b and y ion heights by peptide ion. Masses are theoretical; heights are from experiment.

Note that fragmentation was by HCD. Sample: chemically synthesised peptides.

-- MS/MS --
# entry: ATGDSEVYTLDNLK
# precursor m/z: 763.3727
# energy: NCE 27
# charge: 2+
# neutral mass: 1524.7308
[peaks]
    866.462, int 1000 <y7>
    965.530, int 484 <y8>
    703.398, int 399 <y6>
    1353.653, int 312 <y12>
    1181.605, int 265 <y10>
    173.092, int 217 <b2>
    1094.573, int 194 <y9>
    489.267, int 175 <y4>
    602.351, int 155 <y5>
    345.140, int 149 <b4>
    660.284, int 110 <b7>
    561.215, int 104 <b6>
    374.240, int 90 <y3>
    1296.632, int 82 <y11>
    432.173, int 58 <b5>
    727.854, int 52 <y13²⁺>
    147.113, int 45 <y1>
    260.197, int 34 <y2>
    823.347, int 32 <b8>
    677.330, int 10 <y12²⁺>
    924.395, int 9 <b9>
    1037.479, int 8 <b10>
    1379.633, int 8 <b13>
    230.114, int 8 <b3>
    1152.505, int 8 <b11>
    1454.701, int 7 <y13>
    591.306, int 6 <y10²⁺>
    483.269, int 5 <y8²⁺>
    1266.548, int 5 <b12>
    648.820, int 4 <y11²⁺>

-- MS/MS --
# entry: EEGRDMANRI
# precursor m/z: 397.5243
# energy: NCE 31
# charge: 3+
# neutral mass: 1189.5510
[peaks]
    473.283, int 1000 <y4>
    402.246, int 624 <y3>
    466.740, int 572 <y8²⁺>
    531.261, int 194 <y9²⁺>
    604.324, int 134 <y5>
    719.350, int 105 <y6>
    288.203, int 76 <y2>
    132.102, int 74 <y1>
    438.229, int 32 <y7²⁺>

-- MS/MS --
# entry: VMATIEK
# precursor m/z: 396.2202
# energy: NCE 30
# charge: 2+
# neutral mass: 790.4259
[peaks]
    561.324, int 1000 <y5>
    692.365, int 677 <y6>
    276.155, int 447 <y2>
    389.239, int 261 <y3>
    490.287, int 225 <y4>
    231.116, int 185 <b2>
    147.113, int 177 <y1>

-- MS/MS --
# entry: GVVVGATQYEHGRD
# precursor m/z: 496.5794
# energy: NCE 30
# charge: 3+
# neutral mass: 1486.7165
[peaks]
    567.252, int 1000 <y10²⁺>
    616.786, int 569 <y11²⁺>
    256.166, int 360 <b3>
    666.321, int 225 <y12²⁺>
    157.097, int 222 <b2>
    776.332, int 206 <y6>
    503.223, int 200 <y8²⁺>
    484.226, int 145 <y4>
    538.741, int 143 <y9²⁺>
    613.269, int 125 <y5>
    347.167, int 117 <y3>
    904.391, int 78 <y7>
    1133.497, int 68 <y10>
    1005.438, int 59 <y8>
    452.699, int 47 <y7²⁺>
    134.045, int 42 <y1>
    355.234, int 27 <b4>
    388.670, int 22 <y6²⁺>
    290.146, int 9 <y2>

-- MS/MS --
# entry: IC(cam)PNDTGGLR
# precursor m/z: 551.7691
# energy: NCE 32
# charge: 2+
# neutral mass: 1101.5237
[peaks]
    829.416, int 1000 <y8>
    415.212, int 253 <y8²⁺>
    274.122, int 211 <b2>
    503.294, int 111 <y5>
    495.227, int 110 <y9²⁺>
    732.363, int 66 <y7>
    618.321, int 57 <y6>
    175.119, int 41 <y1>
    402.246, int 30 <y4>
    989.447, int 17 <y9>

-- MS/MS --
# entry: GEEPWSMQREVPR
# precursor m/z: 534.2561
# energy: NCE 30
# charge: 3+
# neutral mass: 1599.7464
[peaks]
    643.327, int 1000 <y10²⁺>
    707.848, int 260 <y11²⁺>
    501.761, int 251 <y8²⁺>
    594.801, int 214 <y9²⁺>
    187.071, int 164 <b2>
    458.245, int 42 <y7²⁺>
    316.114, int 22 <b3>
    392.725, int 19 <y6²⁺>
    272.172, int 18 <y2>
    371.240, int 16 <y3>
    175.119, int 12 <y1>
    328.696, int 8 <y5²⁺>
    500.283, int 3 <y4>